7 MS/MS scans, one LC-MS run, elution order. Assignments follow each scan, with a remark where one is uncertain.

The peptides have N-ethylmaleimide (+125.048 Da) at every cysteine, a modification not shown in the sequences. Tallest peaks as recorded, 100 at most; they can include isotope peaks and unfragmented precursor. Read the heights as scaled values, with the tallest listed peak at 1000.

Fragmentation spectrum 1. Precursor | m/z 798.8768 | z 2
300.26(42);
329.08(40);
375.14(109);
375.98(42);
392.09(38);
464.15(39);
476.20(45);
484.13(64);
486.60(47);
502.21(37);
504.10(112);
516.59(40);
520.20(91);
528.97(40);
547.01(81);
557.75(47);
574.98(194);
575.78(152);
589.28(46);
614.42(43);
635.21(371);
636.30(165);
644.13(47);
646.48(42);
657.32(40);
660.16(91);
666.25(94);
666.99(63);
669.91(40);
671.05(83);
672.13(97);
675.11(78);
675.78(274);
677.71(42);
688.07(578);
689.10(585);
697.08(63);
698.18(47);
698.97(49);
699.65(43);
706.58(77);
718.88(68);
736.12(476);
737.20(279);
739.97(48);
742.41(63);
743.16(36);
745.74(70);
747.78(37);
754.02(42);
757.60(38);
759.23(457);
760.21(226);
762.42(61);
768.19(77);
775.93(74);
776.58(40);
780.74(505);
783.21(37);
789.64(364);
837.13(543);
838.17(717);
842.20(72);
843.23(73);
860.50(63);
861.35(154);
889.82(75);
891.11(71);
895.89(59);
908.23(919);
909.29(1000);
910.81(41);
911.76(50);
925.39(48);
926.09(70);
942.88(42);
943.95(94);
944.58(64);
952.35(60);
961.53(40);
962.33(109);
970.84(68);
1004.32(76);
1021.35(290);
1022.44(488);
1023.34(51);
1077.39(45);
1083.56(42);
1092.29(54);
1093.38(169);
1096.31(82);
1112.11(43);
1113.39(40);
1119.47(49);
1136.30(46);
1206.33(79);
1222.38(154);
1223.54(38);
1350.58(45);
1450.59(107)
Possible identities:
#1 VFQEAIATTDEDEK picked at isotope +1 (probable)
#2 VFQ[Deamidated]EAIATTDEDEK (unlikely)
Calculated mass: 1594.7362 Da
Stretches of unproven order: V1-F2, E11-K14
Fragment annotation for the first candidate:
| m/z | ion |
|---|---|
| 520.20 | y4 |
| 635.21 | y5 |
| 736.12 | y6 |
| 837.13 | y7 |
| 908.23 | y8 |
| 1021.35 | y9 |
| 1092.29 | y10 |
| 675.78 | y12^2 |
| 375.14 | b3 |
| 504.10 | b4 |
| 574.98 | b5 |
| 688.07 | b6 |
| 759.23 | b7 |
| 860.50 | b8 |
| 961.53 | b9 |
| 1004.32 | y9-NH3 |
| 666.25 | y12-H2O^2 |
| 671.05 | b6-NH3 |
| 843.23 | b8-NH3 |
| 476.20 | a4 |
| 660.16 | a6 |
| 547.01 | a5 or y10^2 |
| 789.64 | precursor-H2O^2 |
| 636.30 | y5 iso1 |
| 737.20 | y6 iso1 |
| 760.21 | b7 iso1 |

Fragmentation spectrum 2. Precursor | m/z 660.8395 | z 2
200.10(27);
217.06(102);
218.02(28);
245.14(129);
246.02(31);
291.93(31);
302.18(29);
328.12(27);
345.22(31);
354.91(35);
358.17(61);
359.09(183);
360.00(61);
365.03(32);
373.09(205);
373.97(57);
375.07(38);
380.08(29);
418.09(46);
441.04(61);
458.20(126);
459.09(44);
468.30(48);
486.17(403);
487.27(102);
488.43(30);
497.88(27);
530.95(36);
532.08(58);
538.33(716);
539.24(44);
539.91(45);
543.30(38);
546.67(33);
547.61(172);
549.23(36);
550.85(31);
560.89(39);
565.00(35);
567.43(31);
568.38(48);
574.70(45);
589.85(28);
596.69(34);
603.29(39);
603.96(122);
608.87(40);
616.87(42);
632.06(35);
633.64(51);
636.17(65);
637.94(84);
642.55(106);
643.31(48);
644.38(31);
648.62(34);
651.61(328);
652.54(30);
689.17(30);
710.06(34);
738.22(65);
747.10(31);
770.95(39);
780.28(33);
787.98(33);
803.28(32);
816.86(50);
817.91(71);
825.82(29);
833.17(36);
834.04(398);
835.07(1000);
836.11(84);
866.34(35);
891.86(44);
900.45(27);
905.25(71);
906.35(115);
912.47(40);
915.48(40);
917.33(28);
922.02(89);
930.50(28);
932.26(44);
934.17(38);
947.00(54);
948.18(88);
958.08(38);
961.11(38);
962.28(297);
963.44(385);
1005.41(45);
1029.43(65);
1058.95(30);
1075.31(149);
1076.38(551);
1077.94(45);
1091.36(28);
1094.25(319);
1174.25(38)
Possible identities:
#1 IMLGAPYSQPDK picked at isotope +1 (confident)
Calculated mass: 1318.6591 Da
Stretches of unproven order: P6-Q9, P10-K12
Fragment annotation:
| m/z | ion |
|---|---|
| 359.09 | y3 |
| 834.04 | y7 |
| 905.25 | y8 |
| 962.28 | y9 |
| 1075.31 | y10 |
| 538.33 | y10^2 |
| 603.96 | y11^2 |
| 245.14 | b2 |
| 358.17 | b3 |
| 486.17 | b5 |
| 468.30 | b5-H2O |
| 217.06 | a2 |
| 458.20 | a5 |
| 651.61 | precursor-H2O^2 |
| 360.00 | y3 iso1 |

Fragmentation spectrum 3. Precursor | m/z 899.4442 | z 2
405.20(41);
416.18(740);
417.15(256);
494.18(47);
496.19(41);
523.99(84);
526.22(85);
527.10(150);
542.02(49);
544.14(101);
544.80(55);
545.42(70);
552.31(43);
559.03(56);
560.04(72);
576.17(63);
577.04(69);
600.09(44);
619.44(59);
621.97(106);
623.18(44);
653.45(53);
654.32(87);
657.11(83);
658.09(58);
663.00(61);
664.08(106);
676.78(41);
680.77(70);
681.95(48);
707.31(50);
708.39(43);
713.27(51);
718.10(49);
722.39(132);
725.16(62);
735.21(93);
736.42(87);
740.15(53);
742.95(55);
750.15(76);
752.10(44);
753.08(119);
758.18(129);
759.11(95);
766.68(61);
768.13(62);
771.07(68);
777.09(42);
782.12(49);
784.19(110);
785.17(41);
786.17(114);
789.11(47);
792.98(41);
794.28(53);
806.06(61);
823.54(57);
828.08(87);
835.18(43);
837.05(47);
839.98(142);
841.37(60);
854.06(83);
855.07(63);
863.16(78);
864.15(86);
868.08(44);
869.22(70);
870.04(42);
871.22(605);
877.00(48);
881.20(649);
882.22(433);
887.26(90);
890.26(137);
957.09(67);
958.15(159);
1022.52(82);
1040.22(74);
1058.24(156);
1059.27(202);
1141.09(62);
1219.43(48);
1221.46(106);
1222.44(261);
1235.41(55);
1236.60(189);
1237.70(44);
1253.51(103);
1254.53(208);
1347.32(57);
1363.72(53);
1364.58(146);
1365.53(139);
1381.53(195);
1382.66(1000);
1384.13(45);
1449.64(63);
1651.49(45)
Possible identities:
#1 GYQNLYTAQ[Deamidated]TLQPGDK (possible)
#2 GYQN[Deamidated]LYTAQTLQPGDK (unlikely)
Fragment annotation for the first candidate:
| m/z | ion |
|---|---|
| 416.18 | y4 |
| 544.14 | y5 |
| 657.11 | y6 |
| 758.18 | y7 |
| 887.26 | y8 |
| 958.15 | y9 |
| 1059.27 | y10 |
| 1222.44 | y11 |
| 1449.64 | y13 |
| 871.22 | y15^2 |
| 576.17 | b5 |
| 839.98 | b7 |
| 1040.22 | b9 |
| 1254.53 | b11 |
| 1382.66 | b12 |
| 1651.49 | b15 |
| 526.22 | y5-H2O |
| 527.10 | y5-NH3 |
| 869.22 | y8-H2O |
| 559.03 | b5-NH3 |
| 1364.58 | b12-H2O |
| 890.26 | precursor-H2O^2 |
| 417.15 | y4 iso1 |
| 870.04 | y8-H2O iso1 |

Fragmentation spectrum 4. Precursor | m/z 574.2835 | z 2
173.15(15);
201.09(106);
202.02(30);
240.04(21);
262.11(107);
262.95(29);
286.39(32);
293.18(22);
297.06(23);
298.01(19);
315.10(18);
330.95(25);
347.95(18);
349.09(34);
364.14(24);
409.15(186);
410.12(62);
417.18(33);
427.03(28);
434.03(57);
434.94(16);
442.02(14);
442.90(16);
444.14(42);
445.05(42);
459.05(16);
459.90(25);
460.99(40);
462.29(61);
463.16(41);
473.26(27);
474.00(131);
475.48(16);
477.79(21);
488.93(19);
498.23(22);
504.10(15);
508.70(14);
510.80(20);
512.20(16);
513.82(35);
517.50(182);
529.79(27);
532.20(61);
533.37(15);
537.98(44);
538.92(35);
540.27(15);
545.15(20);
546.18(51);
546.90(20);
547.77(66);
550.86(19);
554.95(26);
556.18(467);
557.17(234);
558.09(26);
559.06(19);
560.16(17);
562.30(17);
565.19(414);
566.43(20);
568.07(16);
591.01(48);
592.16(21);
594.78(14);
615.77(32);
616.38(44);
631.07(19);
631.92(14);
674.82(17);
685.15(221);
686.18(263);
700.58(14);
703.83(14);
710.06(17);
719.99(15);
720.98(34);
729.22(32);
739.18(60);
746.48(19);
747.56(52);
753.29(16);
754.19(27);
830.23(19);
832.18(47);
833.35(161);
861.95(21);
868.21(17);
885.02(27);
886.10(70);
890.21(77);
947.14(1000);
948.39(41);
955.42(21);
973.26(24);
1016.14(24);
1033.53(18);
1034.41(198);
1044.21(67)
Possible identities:
#1 LSGGFEFFSR picked at isotope +1 (confident)
Calculated mass: 1145.5506 Da
Stretches of unproven order: G3-F5, S9-R10
Fragment annotation:
| m/z | ion |
|---|---|
| 262.11 | y2 |
| 409.15 | y3 |
| 556.18 | y4 |
| 685.15 | y5 |
| 474.00 | y8^2 |
| 517.50 | y9^2 |
| 201.09 | b2 |
| 462.29 | b5 |
| 240.04 | b3-H2O |
| 297.06 | b4-H2O |
| 444.14 | b5-H2O |
| 565.19 | precursor-H2O^2 |
| 410.12 | y3 iso1 |

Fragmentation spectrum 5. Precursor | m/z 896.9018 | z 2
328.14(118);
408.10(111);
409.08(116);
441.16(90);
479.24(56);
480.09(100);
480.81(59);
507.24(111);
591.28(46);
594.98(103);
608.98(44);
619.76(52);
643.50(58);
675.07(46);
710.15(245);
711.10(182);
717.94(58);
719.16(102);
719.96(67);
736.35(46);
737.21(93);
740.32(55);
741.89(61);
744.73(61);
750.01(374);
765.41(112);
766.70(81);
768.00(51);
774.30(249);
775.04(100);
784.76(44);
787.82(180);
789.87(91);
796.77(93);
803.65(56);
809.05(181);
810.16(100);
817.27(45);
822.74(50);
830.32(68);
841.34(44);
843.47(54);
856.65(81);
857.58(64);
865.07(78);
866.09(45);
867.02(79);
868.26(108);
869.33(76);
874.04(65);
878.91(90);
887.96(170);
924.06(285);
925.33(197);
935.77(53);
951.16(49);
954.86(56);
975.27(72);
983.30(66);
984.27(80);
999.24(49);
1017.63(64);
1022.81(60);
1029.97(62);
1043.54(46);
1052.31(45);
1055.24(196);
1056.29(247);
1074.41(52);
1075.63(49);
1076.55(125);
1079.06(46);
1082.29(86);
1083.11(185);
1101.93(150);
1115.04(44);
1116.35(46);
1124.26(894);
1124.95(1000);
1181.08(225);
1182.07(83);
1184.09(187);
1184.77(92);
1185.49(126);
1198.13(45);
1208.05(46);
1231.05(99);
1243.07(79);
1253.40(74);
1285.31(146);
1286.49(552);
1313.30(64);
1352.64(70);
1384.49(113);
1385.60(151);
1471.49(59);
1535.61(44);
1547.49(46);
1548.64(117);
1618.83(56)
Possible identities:
#1 MIYVTEMDVDDASFR picked at isotope +1 (confident)
Calculated mass: 1790.7855 Da
Stretches of unproven order: M1-I2, S13-R15
Fragment annotation:
| m/z | ion |
|---|---|
| 409.08 | y3 |
| 480.09 | y4 |
| 594.98 | y5 |
| 710.15 | y6 |
| 809.05 | y7 |
| 924.06 | y8 |
| 1055.24 | y9 |
| 1184.09 | y10 |
| 1285.31 | y11 |
| 1384.49 | y12 |
| 1547.49 | y13 |
| 774.30 | y13^2 |
| 408.10 | b3 |
| 507.24 | b4 |
| 737.21 | b6 |
| 868.26 | b7 |
| 983.30 | b8 |
| 1082.29 | b9 |
| 719.16 | b6-H2O |
| 810.16 | y7 iso1 |
| 869.33 | b7 iso1 |

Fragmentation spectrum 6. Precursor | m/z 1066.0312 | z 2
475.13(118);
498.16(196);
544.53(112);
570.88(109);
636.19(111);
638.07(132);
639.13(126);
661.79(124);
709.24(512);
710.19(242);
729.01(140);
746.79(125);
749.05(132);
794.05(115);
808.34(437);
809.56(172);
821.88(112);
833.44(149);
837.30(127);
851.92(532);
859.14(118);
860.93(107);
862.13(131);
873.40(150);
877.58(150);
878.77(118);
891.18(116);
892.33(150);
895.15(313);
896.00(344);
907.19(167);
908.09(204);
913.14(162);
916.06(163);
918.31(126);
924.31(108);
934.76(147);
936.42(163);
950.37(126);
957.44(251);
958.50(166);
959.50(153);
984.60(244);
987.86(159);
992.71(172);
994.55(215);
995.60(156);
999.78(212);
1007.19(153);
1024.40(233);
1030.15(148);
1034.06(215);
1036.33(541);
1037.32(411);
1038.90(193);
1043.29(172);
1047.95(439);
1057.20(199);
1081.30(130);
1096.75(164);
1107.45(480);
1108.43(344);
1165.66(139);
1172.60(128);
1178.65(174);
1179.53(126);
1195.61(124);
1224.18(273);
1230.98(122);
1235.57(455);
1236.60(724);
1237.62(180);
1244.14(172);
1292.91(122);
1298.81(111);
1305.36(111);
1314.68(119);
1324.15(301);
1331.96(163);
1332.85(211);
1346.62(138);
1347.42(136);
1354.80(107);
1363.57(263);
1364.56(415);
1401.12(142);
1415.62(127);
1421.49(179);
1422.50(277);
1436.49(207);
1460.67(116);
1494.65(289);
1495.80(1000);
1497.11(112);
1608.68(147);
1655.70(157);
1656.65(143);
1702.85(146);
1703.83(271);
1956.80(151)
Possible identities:
#1 YGSSQIMQGAAEVVAYGTAVK picked at isotope +1 (likely)
#2 YGSSQIMQ[Deamidated]GAAEVVAYGTAVK (unlikely)
Fragment annotation for the first candidate:
| m/z | ion |
|---|---|
| 475.13 | y5 |
| 709.24 | y7 |
| 808.34 | y8 |
| 1036.33 | y10 |
| 1107.45 | y11 |
| 1178.65 | y12 |
| 1235.57 | y13 |
| 1363.57 | y14 |
| 1494.65 | y15 |
| 636.19 | b6 |
| 895.15 | b8 |
| 1421.49 | b14 |
| 1655.70 | b16 |
| 1305.36 | b13-NH3 |
| 924.31 | a9 |
| 710.19 | y7 iso1 |
| 1037.32 | y10 iso1 |
| 1108.43 | y11 iso1 |
| 1179.53 | y12 iso1 |
| 1656.65 | b16 iso1 |

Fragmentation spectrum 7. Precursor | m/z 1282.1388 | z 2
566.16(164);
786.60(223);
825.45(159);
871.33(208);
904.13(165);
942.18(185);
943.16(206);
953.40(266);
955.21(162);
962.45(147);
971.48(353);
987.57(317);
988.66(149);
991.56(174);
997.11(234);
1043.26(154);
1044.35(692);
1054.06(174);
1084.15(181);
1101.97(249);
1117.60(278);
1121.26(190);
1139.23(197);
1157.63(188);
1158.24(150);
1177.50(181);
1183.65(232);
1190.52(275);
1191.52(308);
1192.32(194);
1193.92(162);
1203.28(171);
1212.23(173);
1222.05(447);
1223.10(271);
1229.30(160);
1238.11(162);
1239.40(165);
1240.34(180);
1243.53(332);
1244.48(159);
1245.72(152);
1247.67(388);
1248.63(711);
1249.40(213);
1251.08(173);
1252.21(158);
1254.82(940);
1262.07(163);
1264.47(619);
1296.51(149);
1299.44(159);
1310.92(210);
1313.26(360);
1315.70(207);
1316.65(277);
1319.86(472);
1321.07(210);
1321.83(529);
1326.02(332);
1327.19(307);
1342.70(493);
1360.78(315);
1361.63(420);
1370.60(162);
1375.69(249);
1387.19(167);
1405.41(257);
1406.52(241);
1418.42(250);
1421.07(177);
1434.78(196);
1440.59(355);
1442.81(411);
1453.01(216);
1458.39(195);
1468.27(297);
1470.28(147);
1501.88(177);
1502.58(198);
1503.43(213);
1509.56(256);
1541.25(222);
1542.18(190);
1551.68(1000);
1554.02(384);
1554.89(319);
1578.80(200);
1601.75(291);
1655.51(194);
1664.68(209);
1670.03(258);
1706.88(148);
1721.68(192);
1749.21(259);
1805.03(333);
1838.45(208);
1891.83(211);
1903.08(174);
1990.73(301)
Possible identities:
#1 TTGTVIWDSQLLGFTFNDMFIR picked at isotope +1 (possible)
#2 TTGTVIWDSQLLGFTFN[Deamidated]DMFIR (unlikely)
Fragment annotation for the first candidate:
| m/z | ion |
|---|---|
| 566.16 | y4 |
| 1190.52 | y9 |
| 1247.67 | y10 |
| 1360.78 | y11 |
| 1601.75 | y13 |
| 1315.70 | b12 |
| 1501.88 | b14-H2O |
| 1043.26 | y8 or y17-H2O^2 |

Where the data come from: Proteolysis: trypsin. Fragmentation by CID; spectra measured on Orbitrap Fusion Lumos. Fragment m/z values are accurate only to about 0.5.